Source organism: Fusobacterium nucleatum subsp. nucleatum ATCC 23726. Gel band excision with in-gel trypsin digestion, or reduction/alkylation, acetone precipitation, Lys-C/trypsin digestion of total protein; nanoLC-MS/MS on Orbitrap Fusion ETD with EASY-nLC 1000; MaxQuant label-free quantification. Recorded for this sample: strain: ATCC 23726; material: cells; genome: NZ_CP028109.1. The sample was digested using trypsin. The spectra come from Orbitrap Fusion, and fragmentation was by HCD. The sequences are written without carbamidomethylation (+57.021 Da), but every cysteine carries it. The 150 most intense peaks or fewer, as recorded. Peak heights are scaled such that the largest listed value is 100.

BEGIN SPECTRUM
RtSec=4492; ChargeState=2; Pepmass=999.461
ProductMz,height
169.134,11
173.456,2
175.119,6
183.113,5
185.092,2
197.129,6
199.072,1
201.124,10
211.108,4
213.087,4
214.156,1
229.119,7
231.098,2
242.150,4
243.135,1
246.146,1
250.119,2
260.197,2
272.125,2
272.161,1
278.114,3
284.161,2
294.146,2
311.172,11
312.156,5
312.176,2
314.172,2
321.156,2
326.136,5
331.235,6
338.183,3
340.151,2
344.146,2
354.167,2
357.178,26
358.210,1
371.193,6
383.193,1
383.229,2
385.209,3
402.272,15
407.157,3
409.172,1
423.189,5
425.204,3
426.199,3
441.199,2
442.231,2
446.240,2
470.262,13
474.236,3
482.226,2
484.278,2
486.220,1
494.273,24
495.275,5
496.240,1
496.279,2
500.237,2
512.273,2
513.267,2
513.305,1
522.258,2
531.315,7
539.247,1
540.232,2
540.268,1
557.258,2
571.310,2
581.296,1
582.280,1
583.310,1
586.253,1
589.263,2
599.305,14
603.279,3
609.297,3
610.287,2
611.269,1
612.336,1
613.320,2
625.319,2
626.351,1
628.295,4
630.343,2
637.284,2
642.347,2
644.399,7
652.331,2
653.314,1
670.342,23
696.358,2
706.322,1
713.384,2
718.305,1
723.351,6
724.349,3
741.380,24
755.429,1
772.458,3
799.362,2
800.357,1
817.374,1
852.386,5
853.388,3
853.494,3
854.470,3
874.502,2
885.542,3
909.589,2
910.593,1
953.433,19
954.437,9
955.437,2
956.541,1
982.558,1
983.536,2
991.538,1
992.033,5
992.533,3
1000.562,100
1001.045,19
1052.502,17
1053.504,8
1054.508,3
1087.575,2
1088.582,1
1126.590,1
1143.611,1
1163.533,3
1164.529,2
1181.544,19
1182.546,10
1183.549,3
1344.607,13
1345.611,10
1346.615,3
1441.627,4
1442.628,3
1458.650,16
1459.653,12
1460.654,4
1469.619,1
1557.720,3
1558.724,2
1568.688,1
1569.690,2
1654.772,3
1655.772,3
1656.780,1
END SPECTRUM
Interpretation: EVDPVNYEVTENDGVYR, probability 99%
Modifications: none
Explained intensity: 41%
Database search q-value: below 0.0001
From protein: DUF2207 domain-containing protein (HMPREF0397_0905, D5RCH0)
Protein's organism: Fusobacterium nucleatum
Order not shown by the fragments: E1-V2, E11-N12, G14-V15
Peak assignments:
y1: 175.119
a2: 201.124
b2-18: 211.108
b2: 229.119
int. DGV: 272.125
int. PVN: 311.172
int. VDP: 312.156
int. PVN iso1: 312.176
y2-17: 321.156
b3-18: 326.136
y2: 338.183
b3: 344.146
int. NYE: 407.157
b4-18: 423.189
int. DPVN: 426.199
b4: 441.199
int. PVNY: 474.236
y4: 494.273
y4 iso1: 495.275
y4 iso2: 496.279
a5: 512.273
b5-18: 522.258
b5: 540.268
int. PVNYE: 603.279
y5: 609.297
b6-17: 637.284
y6-17: 706.322
b7-18: 799.362
b7: 817.374
y7: 852.386
y7 iso1: 853.388
y8: 953.433
y8 iso1: 954.437
y8 iso2: 955.437
y9: 1052.502
y9 iso1: 1053.504
y9 iso2: 1054.508
y10-18: 1163.533
y10-18 iso1: 1164.529
y10: 1181.544
y10 iso1: 1182.546
y10 iso2: 1183.549
y11: 1344.607
y11 iso1: 1345.611
y11 iso2: 1346.615
y12-17: 1441.627
y12-17 iso1: 1442.628
y12: 1458.650
y12 iso1: 1459.653
y12 iso2: 1460.654
y13: 1557.720
y13 iso1: 1558.724
y14: 1654.772
y14 iso1: 1655.772
y14 iso2: 1656.780